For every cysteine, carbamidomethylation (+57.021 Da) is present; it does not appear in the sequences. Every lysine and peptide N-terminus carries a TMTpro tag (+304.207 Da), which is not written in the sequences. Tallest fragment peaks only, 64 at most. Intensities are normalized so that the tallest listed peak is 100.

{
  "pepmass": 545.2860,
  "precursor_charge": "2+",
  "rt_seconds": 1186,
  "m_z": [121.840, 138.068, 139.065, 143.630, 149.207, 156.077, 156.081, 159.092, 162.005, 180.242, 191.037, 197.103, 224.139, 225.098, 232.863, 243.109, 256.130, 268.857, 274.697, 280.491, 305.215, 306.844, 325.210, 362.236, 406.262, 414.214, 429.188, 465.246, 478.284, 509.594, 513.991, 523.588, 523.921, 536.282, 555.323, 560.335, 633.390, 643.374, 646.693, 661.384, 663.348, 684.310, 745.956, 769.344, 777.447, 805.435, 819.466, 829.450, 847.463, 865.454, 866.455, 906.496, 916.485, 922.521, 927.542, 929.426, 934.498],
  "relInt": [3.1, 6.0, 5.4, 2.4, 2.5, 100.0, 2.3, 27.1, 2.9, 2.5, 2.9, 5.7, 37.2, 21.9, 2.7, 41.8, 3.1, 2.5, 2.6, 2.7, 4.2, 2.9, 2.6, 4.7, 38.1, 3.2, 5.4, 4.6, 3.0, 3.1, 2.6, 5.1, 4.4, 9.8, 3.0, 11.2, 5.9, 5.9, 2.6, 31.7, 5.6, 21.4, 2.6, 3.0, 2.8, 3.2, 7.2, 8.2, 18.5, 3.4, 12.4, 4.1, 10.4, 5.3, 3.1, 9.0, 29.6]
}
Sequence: TPGTWSH
P(correct): 95%
Monoisotopic mass: 1088.5575 Da; Protein match: Aspartate aminotransferase, cytoplasmic (Got1, P05201); Protein positions: 347-353; Measured neutral mass: 1088.557 Da; Specificity: one end was not made by the enzyme
Peak assignments: y1-H2O (138.07) | y1 (156.08) | imm. W (159.09) | y2-H2O (225.10) | y2 (243.11) | int PGT (256.13) | tag ion (305.22) | b1 (406.26) | y3 (429.19) | precursor-H2O(2+) (536.28) | b3 (560.34) | a4 (633.39) | b4-H2O (643.37) | b4 (661.38) | y6 (684.31) | a5 (819.47) | b5-H2O (829.45) | b5 (847.46) | a6 (906.50) | b6-H2O (916.49) | b6 (934.50)

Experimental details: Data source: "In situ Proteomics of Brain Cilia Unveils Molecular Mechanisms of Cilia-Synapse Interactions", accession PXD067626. The sample analysed here came from Mus musculus. Sample conditions: extract: streptavidin-enriched biotinylated proteins; fraction: fraction 6. Protein cleavage by trypsin. Precursor fragmentation: HCD.